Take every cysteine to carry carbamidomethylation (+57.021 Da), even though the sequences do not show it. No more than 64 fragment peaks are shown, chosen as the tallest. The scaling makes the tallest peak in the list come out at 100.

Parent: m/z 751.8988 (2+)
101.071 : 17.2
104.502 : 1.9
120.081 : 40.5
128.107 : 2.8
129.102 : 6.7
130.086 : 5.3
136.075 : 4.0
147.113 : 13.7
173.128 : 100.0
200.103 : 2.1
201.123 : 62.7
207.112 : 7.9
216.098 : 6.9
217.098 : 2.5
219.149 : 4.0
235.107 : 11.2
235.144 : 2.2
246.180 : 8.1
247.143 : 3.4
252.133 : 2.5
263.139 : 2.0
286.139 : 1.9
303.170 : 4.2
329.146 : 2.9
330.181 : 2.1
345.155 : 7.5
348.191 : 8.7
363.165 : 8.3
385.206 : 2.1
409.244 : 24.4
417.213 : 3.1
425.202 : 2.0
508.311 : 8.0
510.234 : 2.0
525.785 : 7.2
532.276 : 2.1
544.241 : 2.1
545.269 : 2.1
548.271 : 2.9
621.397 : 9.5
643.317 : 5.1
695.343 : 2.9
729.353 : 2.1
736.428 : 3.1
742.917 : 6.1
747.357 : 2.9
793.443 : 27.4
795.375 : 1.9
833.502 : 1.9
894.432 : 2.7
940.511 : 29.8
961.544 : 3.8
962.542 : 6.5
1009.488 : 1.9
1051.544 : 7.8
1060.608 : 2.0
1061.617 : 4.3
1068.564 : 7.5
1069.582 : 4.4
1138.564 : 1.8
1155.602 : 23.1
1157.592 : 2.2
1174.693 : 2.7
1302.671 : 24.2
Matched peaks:
147.113	y1
246.180	y2
409.244	y3
508.311	y4
621.397	y5
736.428	y6
793.443	y7
940.511	y8
1068.564	y9
1155.602	y10
1302.671	y11
201.123	b2
348.191	b3
129.102	y1-H2O
130.086	y1-NH3
1051.544	y9-NH3
525.785	y9-H2O^2+
330.181	b3-H2O
417.213	b4-H2O
545.269	b5-H2O
173.128	a2
207.112	int. FS-CO
216.098	int. SQ
217.098	int. FS-H2O
219.149	int. VF-CO
235.107	int. FS
235.144	int. VY-CO
247.143	int. VF
263.139	int. VY
286.139	int. GDL
345.155	int. FSQ-H2O
363.165	int. FSQ
385.206	int. GDLV
510.234	int. FSQF
101.071	Q immonium
120.081	F immonium
136.075	Y immonium
Best hit: TVFSQFGDLVYVK
Conf.: 0.99
Molecular formula: C72H107N15O20 | Cleavages seen: 11 of 12 | From protein: RRM domain-containing protein (AXG93_3340s1120, A0A176VUG4) | Species: Marchantia polymorpha | Neutral mass: 1501.783 Da

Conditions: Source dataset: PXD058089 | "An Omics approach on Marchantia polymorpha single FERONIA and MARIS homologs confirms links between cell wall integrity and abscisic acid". The sample originates from Marchantia polymorpha. The sample: run type: fraction series; material: thallus with rhizoids; pooled conditions: Tak-1, Tak-2, Mpfer-1, Mpmri-1; extract: strong cation exchange fractionation; fraction: SCX fraction 8. Protein digestion was performed with trypsin. The measurements used Q Exactive Plus as the mass spectrometer and HCD for fragmentation.